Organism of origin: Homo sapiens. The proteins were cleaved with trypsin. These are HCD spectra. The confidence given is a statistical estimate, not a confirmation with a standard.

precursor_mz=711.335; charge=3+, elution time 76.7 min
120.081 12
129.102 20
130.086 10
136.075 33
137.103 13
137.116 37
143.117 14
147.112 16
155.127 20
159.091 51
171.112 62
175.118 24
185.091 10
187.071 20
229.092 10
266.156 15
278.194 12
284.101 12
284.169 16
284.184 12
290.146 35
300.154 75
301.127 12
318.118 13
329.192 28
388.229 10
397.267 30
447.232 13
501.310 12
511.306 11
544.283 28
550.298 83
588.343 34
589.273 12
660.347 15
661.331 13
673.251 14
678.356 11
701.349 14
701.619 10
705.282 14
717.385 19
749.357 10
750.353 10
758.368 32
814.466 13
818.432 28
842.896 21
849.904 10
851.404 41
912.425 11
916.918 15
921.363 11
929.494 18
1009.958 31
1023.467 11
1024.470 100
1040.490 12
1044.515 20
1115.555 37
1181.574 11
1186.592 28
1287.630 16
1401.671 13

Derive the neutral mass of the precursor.
By the relation M = (m/z − 1.00728) × 3, M is 2130.983 Da.

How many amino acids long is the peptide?
19 amino acid residues.

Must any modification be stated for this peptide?
No modification to report.

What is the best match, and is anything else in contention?
LGEMWNNTAADDKQPGEKK (almost certain, 99%)

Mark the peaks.
  129.10 y1-H2O
  130.09 y1-NH3
  143.12 a2
  147.11 y1
  159.09 W immonium
  171.11 b2
  300.15 b3
  701.35 y13++
  749.36 y14-H2O++
  758.37 y14++
  814.47 y7
  842.90 y15-NH3++
  851.40 y15++
  916.92 y16++
  929.49 y8
  1009.96 y18++
  1044.52 y9
  1115.56 y10
  1186.59 y11
  1287.63 y12
  1401.67 y13

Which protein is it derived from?
High mobility group protein B1-like 1 (HMGB1P1, B2RPK0), residues 129 to 147.

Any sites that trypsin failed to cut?
2: after K13 and K18.